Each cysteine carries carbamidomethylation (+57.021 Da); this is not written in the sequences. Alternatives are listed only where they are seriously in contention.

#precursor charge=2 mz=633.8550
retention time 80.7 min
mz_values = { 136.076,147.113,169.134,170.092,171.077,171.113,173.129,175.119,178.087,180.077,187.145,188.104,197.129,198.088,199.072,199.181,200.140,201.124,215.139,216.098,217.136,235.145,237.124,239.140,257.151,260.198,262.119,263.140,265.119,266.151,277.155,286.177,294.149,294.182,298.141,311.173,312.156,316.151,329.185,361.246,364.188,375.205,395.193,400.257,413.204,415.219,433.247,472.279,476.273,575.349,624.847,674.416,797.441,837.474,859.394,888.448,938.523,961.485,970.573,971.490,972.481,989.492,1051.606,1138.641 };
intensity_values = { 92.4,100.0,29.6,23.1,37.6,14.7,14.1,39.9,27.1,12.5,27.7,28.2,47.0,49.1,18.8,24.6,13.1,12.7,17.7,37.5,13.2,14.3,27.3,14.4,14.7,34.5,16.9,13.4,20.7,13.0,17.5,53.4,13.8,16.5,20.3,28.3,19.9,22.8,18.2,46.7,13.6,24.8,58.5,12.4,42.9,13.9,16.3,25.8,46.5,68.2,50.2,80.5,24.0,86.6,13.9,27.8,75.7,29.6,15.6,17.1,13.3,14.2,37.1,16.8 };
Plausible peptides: {"QSLTYVVDTIK": 0.90}
Modified residues: none | Molecular formula: C57H95N13O19 | Calculated monoisotopic mass: 1265.6867 Da | Backbone bonds with an ion: 9 of 10 | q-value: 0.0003 | Species: Bombyx mori | Stretches of unproven order: none
Peak identities:
immonium Y	136.076
y1	147.113
int(SL-CO)	173.129
int(LT-CO)	187.145
a2	188.104
int(LT-H2O)	197.129
b2-H2O	198.088
b2-NH3	199.072
int(SL)	201.124
int(LT)	215.139
b2	216.098
int(YV-CO)	235.145
int(TY-CO)	237.124
y2	260.198
int(YV)	263.140
int(TY)	265.119
int(VDT-H2O)	298.141
b3-H2O	311.173
b3-NH3	312.156
int(VDT)	316.151
b3	329.185
y3	361.246
int(TYV)	364.188
b4-NH3	413.204
int(VVDT)	415.219
y4	476.273
precursor-H2O++	624.847
y6	674.416
y7	837.474
b8-H2O	888.448
y8	938.523
b9-H2O	989.492
y9	1051.606
y10	1138.641

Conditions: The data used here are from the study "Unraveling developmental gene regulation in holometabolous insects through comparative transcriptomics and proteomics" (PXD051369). Taxon: Bombyx mori. The digestion used trypsin. Mass spectrometer Orbitrap Exploris 480, fragmentation HCD.